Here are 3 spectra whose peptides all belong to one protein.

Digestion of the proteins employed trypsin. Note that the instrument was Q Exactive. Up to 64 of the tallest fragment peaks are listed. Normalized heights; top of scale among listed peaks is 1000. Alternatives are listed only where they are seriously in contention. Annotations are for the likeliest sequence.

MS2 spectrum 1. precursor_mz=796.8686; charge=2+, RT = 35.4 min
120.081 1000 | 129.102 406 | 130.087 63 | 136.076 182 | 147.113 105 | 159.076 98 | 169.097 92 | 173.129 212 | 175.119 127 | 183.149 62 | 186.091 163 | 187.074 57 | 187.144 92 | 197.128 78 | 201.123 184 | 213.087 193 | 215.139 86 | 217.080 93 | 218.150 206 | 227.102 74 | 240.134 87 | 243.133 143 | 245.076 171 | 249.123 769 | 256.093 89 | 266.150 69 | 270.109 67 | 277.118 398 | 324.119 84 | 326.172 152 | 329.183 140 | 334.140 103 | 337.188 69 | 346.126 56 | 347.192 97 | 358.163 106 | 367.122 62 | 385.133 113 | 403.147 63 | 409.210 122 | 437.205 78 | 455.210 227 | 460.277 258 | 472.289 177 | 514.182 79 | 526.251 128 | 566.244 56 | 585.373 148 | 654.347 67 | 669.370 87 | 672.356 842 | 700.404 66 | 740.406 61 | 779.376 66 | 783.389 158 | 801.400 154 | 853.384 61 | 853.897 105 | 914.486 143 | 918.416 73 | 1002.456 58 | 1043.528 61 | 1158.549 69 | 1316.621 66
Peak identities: 147.11 (y1) | 218.15 (y2) | 347.19 (y3) | 460.28 (y4) | 672.36 (y6) | 801.40 (y7) | 914.49 (y8) | 1043.53 (y9) | 1158.55 (y10) | 1316.62 (y12) | 277.12 (b2) | 334.14 (b3) | 129.10 (y1-18) | 130.09 (y1-17) | 201.12 (y2-17) | 329.18 (y3-18) | 654.35 (y6-18) | 783.39 (y7-18) | 249.12 (a2) | 159.08 (internal GT) | 213.09 (internal PD) | 215.14 (internal EL-28) | 217.08 (internal TD) | 227.10 (internal EP) | 243.13 (internal EL) | 245.08 (internal DE) | 326.17 (internal PDL) | 346.13 (internal TDE) | 358.16 (internal DEL) | 403.15 (internal EGTD) | 455.21 (internal LEPD) | 526.25 (internal PDLEA) | 120.08 (immonium F)
Candidate sequences:
1. FEGTDELEPDLEAK | confident

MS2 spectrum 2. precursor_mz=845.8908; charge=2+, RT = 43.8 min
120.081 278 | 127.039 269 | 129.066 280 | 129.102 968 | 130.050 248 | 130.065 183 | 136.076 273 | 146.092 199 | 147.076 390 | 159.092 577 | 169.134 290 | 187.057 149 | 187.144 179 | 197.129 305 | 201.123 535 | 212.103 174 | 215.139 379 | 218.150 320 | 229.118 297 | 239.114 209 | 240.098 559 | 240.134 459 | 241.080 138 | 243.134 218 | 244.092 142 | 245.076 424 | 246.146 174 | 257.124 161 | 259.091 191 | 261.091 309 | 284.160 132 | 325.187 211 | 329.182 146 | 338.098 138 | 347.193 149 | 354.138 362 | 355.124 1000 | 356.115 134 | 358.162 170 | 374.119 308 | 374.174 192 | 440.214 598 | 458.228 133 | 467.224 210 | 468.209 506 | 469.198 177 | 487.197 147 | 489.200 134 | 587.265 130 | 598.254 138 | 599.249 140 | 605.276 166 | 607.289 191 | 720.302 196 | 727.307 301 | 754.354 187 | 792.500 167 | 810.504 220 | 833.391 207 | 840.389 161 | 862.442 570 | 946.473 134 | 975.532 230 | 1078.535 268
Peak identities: 218.15 (y2) | 347.19 (y3) | 605.28 (y5) | 720.30 (y6) | 833.39 (y7) | 946.47 (y8) | 257.12 (b2) | 201.12 (y2-17) | 329.18 (y3-18) | 458.23 (y4-18) | 587.27 (y5-18) | 239.11 (b2-18) | 240.10 (b2-17) | 354.14 (b3-18) | 355.12 (b3-17) | 467.22 (b4-18) | 468.21 (b4-17) | 599.25 (b5-17) | 727.31 (b6-18) | 840.39 (b7-18) | 358.16 (internal LDE) | 374.12 (internal DEE) | 374.17 (internal IME) | 489.20 (internal DIME)
Candidate sequences:
1. QQDIMEILDEEEKA | fairly confident

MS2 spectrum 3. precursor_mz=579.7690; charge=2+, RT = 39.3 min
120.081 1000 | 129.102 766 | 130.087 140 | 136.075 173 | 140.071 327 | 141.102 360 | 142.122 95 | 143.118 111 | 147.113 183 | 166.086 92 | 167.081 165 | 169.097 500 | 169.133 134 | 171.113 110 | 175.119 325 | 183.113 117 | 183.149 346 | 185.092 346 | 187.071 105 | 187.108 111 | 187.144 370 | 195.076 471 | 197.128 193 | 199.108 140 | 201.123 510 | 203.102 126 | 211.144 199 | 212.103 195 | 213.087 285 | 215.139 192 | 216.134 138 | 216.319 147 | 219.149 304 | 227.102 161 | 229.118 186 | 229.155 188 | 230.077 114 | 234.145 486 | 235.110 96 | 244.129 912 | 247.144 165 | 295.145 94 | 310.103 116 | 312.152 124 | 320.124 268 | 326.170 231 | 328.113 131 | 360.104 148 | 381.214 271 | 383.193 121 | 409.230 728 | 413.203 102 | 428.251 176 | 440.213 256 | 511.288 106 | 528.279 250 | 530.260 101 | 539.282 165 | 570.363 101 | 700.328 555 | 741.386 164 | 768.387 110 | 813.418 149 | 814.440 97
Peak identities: 147.11 (y1) | 234.15 (y2) | 381.21 (y3) | 528.28 (y4) | 700.33 (y6) | 813.42 (y7) | 129.10 (y1-18) | 130.09 (y1-17) | 216.13 (y2-18) | 213.09 (b2-18) | 328.11 (b3-18) | 203.10 (a2) | 320.12 (internal GDF) | 120.08 (immonium F)
Candidate sequences:
1. ETDIGDFFSK | confident

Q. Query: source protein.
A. Alanine--tRNA ligase (ALA1, A0A177DPC1, Alternaria alternata).

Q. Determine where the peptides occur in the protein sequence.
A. FEGTDELEPDLEAK (143-156), ETDIGDFFSK (348-357), QQDIMEILDEEEKA (377-390).

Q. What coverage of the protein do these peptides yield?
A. Residue count: 38 covered of 966 total (4%).